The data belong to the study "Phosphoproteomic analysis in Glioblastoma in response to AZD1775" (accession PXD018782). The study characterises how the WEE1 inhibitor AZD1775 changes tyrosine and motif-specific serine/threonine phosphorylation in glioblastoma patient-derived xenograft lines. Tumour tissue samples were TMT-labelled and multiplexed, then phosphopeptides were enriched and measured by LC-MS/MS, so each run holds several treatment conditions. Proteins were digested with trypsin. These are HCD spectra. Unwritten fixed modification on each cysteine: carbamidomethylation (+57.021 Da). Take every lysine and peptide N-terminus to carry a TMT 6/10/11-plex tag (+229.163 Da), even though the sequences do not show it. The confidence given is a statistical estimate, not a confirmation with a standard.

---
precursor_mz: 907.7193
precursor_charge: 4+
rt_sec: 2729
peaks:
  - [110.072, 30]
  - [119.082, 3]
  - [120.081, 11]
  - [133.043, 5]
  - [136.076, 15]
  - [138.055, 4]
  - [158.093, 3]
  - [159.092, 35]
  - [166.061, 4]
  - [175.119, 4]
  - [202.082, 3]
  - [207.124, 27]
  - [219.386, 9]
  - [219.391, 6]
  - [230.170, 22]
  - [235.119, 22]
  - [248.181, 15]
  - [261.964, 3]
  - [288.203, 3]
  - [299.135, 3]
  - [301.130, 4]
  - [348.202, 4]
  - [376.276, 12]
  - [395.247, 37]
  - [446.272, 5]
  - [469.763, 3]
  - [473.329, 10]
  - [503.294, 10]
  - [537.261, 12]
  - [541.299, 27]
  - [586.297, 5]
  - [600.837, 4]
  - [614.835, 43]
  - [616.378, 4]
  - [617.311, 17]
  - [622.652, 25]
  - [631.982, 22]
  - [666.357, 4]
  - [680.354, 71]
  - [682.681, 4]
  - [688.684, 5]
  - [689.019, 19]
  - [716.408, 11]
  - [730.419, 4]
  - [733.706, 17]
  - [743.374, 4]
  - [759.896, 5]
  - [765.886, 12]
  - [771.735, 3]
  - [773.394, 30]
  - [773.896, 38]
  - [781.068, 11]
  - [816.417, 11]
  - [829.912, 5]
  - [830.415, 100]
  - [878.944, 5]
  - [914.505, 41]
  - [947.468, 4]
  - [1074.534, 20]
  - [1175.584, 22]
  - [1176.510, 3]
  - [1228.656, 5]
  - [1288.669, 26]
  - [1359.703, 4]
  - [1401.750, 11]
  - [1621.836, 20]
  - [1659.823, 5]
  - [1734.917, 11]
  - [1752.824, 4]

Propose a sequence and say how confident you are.
SKDYEFMWNPHLGYILTCPSNLGTGLR
Chance of being right: 0.99

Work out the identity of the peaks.
110.072 immonium H
120.081 immonium F
133.043 immonium C(cam)
136.076 immonium Y
158.093 y1-17
159.092 immonium W
175.119 y1
202.082 internal-SN
207.124 internal-PH-28
230.170 intact tag
235.119 internal-PH
288.203 y2
299.135 internal-PSN
301.130 internal-WN
348.202 internal-PHL
395.247 b3^2
446.272 y4
503.294 y5
541.299 b5^2
614.835 b6^2
616.378 y6
631.982 b11^3
680.354 b7^2
688.684 b13^3
730.419 y7
773.394 b8^2
773.896 b8^2 iso1
830.415 b9^2
878.944 b10^2
914.505 y9
947.468 b11^2
1074.534 y10
1175.584 y11
1228.656 b6
1288.669 y12
1359.703 b7
1401.750 y13
1621.836 y15
1659.823 b9
1734.917 y16

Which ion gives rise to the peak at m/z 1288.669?
That peak, m/z 1288.669, is y12: the last 12 residues (LTCPSNLGTGLR), charge 1+.

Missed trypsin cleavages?
Missed after K2; count 1.